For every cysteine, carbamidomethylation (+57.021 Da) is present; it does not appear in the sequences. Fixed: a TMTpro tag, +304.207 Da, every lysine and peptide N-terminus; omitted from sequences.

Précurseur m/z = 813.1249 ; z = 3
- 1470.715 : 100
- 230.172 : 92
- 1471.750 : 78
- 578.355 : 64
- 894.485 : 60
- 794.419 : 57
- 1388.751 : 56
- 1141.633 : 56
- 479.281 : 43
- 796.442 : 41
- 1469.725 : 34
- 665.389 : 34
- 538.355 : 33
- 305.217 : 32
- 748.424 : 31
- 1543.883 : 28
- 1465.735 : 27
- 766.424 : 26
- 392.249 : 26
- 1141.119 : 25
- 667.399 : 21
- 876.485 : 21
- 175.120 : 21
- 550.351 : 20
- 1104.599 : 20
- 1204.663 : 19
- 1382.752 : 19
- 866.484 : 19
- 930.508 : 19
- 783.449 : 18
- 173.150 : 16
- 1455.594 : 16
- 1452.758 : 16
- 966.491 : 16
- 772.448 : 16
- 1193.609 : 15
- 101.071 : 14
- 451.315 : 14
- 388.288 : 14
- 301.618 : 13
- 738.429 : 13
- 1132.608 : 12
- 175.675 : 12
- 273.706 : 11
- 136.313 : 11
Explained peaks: 101.071 = imm. Q | 305.217 = cleaved tag | 392.249 = b1 | 451.315 = y1 | 479.281 = b2 | 538.355 = y2 | 550.351 = a3 | 578.355 = b3 | 665.389 = b4 | 667.399 = y3 | 748.424 = b5-H2O | 766.424 = b5 | 772.448 = y8++ | 796.442 = y4 | 876.485 = b6-H2O | 894.485 = b6 | 930.508 = y11++ | 1543.883 = y8
Best hit: SSVSTQPSMKEESK, 0.99
Modifications: only the fixed ones; Chemical formula: C85[13C]21H180N20[15N]6O35S; Theoretical neutral mass: 2436.3352 Da; Backbone bonds with an ion: 10 of 13; Precursor neutral mass: 2436.353 Da; Residues whose order the peaks leave open: P7-K10

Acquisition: The sample comes from Mus musculus. Experimental condition: material: medial prefrontal cortex. Peptides were generated by digestion with trypsin. Tandem mass spectra were obtained on Orbitrap Fusion Lumos.